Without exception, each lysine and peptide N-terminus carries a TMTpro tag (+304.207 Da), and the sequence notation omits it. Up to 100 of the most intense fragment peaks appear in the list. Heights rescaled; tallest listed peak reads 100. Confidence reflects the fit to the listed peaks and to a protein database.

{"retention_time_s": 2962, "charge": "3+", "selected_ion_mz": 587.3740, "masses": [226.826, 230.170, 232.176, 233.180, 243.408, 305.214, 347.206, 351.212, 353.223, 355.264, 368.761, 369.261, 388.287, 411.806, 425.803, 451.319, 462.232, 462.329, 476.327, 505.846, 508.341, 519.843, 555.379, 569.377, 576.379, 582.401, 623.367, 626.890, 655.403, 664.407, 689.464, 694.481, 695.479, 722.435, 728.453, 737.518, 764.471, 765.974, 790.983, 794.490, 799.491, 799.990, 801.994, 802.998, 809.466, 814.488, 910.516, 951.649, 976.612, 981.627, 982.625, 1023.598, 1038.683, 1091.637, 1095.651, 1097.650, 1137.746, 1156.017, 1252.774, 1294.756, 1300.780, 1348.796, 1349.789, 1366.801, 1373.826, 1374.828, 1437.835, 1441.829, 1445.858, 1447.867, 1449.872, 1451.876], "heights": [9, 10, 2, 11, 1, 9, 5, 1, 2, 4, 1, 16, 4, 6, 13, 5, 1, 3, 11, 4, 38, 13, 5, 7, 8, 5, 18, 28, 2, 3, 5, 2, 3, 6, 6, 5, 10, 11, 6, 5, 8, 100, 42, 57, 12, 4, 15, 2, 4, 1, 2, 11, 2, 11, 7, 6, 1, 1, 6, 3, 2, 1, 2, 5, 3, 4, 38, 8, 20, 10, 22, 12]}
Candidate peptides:
1) KITSVDGK (confident)
Modifications: only the fixed ones
Calculated mass: 1759.1025 Da
Precursor error: -1.3 ppm
Matched intensity: 30%
Cleavages seen: 7 of 7
Protein: PLD phosphodiesterase domain-containing protein (Bd3603, Q6MHE6)
Protein positions: 586-593
Order not fixed by the main ion series: none
Fragment assignments: 451.319 = y(1); 508.341 = y(2); 623.367 = y(3); 722.435 = y(4); 809.466 = y(5); 910.516 = y(6); 1023.598 = y(7); 737.518 = b(1); 369.261 = b(1)++; 425.803 = b(2)++; 951.649 = b(3); 476.327 = b(3)++; 1038.683 = b(4); 519.843 = b(4)++; 1137.746 = b(5); 569.377 = b(5)++; 1252.774 = b(6); 626.890 = b(6)++; 655.403 = b(7)++; 305.214 = tag ion

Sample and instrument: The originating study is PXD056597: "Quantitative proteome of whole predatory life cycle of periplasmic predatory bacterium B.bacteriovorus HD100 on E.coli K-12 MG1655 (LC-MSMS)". The biological material was derived from Bdellovibrio bacteriovorus HD100. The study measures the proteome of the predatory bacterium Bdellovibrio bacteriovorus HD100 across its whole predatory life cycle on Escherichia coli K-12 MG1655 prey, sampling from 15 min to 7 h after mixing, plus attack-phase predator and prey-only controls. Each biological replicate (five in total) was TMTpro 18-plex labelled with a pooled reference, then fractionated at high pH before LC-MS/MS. Conditions of this sample: strain: HD100 and K-12 MG1655; material: cell pellet; genotype: wild type; medium: Ca/HEPES buffer. The protease used was trypsin. Mass spectrometer used: Orbitrap Fusion Lumos.